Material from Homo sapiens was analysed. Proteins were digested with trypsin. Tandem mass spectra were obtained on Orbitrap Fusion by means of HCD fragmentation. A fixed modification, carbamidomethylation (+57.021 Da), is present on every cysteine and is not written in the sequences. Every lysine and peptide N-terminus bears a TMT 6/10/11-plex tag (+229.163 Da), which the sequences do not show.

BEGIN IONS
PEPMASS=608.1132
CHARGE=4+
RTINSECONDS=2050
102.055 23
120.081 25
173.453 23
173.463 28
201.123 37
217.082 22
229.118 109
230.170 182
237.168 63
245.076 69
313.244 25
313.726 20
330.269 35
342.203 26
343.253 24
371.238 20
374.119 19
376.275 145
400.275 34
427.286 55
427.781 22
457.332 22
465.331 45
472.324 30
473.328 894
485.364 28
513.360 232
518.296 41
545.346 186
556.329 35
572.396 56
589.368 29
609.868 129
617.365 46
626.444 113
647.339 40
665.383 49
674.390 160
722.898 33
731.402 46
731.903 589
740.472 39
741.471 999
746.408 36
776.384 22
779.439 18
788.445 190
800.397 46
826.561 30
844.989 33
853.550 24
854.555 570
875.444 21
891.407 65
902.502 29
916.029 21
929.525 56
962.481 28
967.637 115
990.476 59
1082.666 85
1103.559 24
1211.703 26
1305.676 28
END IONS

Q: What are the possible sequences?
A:
  LGILDLLDEECKVPK | 0.99

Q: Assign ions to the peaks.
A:
741.471  b5+
473.328  y2+
731.903  y8++
854.555  b6+
513.360  b3+
788.445  y9++
545.346  y5++
230.170  intact tag
674.390  y7++
376.275  y1+
609.868  y6++
967.637  b7+
626.444  b4+
229.118  int(LD)
1082.666  b8+
245.076  int(DE)
237.168  y2++
929.525  b12++
572.396  y3+
665.383  y7-H2O++
617.365  int(CKV)
465.331  y4++
518.296  int(CK)
647.339  int(ECK)
201.123  int(LD-CO)
746.408  int(ECKV)
400.275  b2+
844.989  y10++
722.898  y8-H2O++
826.561  a6+
902.502  y11++
485.364  a3+
342.203  int(ILD)
1211.703  b9+
343.253  b1+
102.055  Imm-E
217.082  int(DE-CO)
457.332  int(KV)
776.384  int(EECK)
374.119  int(DEE)
779.439  y9-H2O++